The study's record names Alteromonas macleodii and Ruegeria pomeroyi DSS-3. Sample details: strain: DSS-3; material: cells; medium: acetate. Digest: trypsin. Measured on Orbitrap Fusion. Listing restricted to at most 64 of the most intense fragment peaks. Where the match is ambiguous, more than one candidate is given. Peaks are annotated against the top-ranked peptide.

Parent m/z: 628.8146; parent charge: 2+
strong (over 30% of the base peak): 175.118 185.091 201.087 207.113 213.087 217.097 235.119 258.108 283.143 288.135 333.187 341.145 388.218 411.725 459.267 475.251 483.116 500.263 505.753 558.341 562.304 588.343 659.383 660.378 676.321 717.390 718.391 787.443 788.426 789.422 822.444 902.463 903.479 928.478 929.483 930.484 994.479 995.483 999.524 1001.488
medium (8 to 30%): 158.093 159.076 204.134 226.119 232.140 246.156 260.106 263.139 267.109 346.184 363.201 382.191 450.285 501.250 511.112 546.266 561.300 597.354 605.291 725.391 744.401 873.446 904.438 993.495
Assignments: y1-NH3 = 158.093, y1 = 175.118, y2 = 232.140, b3 = 258.108, int PDQ = 341.145, y3 = 346.184, y4 = 459.267, y9^2+ = 500.263, y5 = 558.341, y6 = 659.383, y7 = 787.443, y8 = 902.463, y9 = 999.524
Top candidate: AADPDQTVLNGR (99%)
Molecular formula: C51H85N17O20
Precursor mass error: -0.8 ppm
Matched intensity: 25%
Protein: N-formylglutamate amidohydrolase (hutG, Q5LRD7)
Residues: 188-199
Protein's organism: Ruegeria pomeroyi
Precursor neutral mass: 1255.615 Da
Order not fixed by the main ion series: A1-D3
Likely co-fragmented peptide: FSAEPHLSPSGK/2 at m/z 628.82, with y2 = 204.134, y4 = 388.218, y5 = 475.251, y7 = 725.391, y8 = 822.444